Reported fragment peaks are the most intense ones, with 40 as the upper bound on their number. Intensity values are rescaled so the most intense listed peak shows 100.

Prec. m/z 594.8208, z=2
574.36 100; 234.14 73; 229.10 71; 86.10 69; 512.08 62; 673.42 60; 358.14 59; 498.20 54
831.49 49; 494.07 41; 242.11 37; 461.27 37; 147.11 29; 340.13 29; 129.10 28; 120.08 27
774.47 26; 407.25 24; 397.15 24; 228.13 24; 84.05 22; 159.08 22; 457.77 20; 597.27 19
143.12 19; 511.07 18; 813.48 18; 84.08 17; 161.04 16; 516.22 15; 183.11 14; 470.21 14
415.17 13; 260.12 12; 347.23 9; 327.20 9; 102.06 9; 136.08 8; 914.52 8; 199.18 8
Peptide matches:
* C(pyrocam)ITGTVLNISK | 75%
Observed mass: 1187.627 Da
Peak identities:
574.36 100 (y5); 234.14 73 (y2); 229.10 71 (a2); 86.10 69 (immonium L/I); 512.08 62 (unknown); 673.42 60 (y6); 358.14 59 (b3); 498.20 54 (b5-H2O)
831.49 49 (y8); 494.07 41 (unknown); 242.11 37 (internal TGT-H2O); 461.27 37 (y4); 147.11 29 (y1); 340.13 29 (b3-H2O); 129.10 28 (y1-H2O); 120.08 27 (unknown)
774.47 26 (y7); 407.25 24 (y8-H2O(2+)); 397.15 24 (b4-H2O); 228.13 24 (internal LN); 84.05 22 (unknown); 159.08 22 (internal TG); 457.77 20 (y9-H2O(2+)); 597.27 19 (b6-H2O)
143.12 19 (unknown); 511.07 18 (unknown); 813.48 18 (y8-H2O); 84.08 17 (immonium K-NH3); 161.04 16 (unknown); 516.22 15 (b5); 183.11 14 (unknown); 470.21 14 (unknown)
415.17 13 (b4); 260.12 12 (internal TGT); 347.23 9 (y3); 327.20 9 (internal VLN); 102.06 9 (unknown); 136.08 8 (unknown); 914.52 8 (y9-H2O); 199.18 8 (unknown)

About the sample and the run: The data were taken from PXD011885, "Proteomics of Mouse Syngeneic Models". The sample is from Mus musculus. Recorded for this sample: strain: LLCsr; tumor type: lung cancer; extract: membrane-enriched fraction. The enzyme used for digestion was trypsin. Spectra were recorded on Q Exactive using HCD fragmentation.